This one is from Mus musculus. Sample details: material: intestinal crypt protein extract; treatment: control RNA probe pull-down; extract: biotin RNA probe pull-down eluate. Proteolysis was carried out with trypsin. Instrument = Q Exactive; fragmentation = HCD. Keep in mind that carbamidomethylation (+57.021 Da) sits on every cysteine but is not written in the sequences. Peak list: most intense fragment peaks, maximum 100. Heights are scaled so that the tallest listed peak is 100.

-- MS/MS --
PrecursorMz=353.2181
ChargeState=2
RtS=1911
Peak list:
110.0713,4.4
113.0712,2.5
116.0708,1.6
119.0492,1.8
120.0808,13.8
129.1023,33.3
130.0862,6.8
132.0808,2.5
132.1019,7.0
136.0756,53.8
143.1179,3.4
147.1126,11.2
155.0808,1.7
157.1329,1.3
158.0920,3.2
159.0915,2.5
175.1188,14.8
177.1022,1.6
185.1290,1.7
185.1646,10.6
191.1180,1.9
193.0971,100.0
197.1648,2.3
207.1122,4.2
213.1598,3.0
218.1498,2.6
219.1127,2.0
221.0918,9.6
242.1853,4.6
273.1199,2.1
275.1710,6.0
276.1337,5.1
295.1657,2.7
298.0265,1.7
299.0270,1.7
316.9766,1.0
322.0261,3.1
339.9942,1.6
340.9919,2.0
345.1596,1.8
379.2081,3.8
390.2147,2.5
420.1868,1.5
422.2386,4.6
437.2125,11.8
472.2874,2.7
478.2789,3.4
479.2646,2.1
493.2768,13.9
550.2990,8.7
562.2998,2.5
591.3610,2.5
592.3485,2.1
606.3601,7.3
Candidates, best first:
* VLAFGAK, 90%
Calculated monoisotopic mass: 704.4221 Da | Mass error: -0.7 ppm | Measured neutral mass: 704.422 Da
Peak annotations:
120.08 → imm(F)
129.10 → y1-H2O
130.09 → y1-NH3
147.11 → y1
185.16 → a2
213.16 → b2
218.15 → y2
275.17 → y3
276.13 → int. AFG
422.24 → y4
493.28 → y5
606.36 → y6